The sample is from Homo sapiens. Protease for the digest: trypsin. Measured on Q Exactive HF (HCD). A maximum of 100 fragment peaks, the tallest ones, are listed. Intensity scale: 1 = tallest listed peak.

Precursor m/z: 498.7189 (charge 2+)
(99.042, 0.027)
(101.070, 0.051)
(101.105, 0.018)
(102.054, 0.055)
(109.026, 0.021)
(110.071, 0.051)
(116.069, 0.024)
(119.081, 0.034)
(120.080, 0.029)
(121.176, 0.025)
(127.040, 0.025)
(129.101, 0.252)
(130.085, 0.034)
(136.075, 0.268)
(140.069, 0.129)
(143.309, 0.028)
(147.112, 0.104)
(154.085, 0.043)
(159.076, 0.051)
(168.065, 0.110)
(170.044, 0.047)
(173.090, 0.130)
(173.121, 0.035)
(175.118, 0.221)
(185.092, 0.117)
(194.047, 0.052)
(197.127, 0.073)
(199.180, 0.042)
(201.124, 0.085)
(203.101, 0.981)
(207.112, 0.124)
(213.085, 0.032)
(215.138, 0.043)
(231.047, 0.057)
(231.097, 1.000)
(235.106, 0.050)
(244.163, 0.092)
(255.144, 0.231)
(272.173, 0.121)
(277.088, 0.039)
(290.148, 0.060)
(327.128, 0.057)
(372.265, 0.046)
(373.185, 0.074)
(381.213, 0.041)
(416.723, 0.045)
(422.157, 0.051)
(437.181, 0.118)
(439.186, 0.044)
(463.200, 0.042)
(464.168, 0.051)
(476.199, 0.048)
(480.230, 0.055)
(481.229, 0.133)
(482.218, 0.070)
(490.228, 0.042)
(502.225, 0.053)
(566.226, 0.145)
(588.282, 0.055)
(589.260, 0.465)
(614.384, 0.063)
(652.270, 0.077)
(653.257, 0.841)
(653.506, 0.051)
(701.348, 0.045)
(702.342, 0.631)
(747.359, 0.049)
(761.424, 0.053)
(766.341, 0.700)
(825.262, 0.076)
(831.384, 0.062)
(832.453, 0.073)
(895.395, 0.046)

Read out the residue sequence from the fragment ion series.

Precursor m/z 498.7189, charge 2+, neutral mass 995.423 Da.

y ladder, read from the C-terminal end, beginning with water plus a proton (19.018):
y1 175.118: +156.100 = R
y2 290.148: +115.030 = a gap consistent with D
y3 437.181: +147.033 = M(+15.99)
y4 566.226: +129.045 = E
y5 653.257: +87.031 = S
y6 766.341: +113.084 = L/I
y7 895.395: +129.054 = E
Gap between the last y ion and the whole peptide (MH+): 101.04 = T

So far the sequence reads TELSEM[Oxidation](115.030 Da)R, with masses in place of the unread parts. L is written for L/I.

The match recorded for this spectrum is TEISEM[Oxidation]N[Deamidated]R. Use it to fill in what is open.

115.030 Da is N[Deamidated], whose residues add up to 115.027.
Calculated mass 995.423 Da; observed 995.423 Da.

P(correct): 0.99
Fragment matches:
mz,ion
102.054,immonium E
175.118,y1
201.124,internal IS
203.101,a2
213.085,b2-18
231.097,b2
277.088,internal EM[Oxidation]
290.148,y2
327.128,y5^2
373.185,y3-64
437.181,y3
439.186,y7-18^2
502.225,y4-64
566.226,y4
589.260,y5-64
653.257,y5
702.342,y6-64
766.341,y6
831.384,y7-64
895.395,y7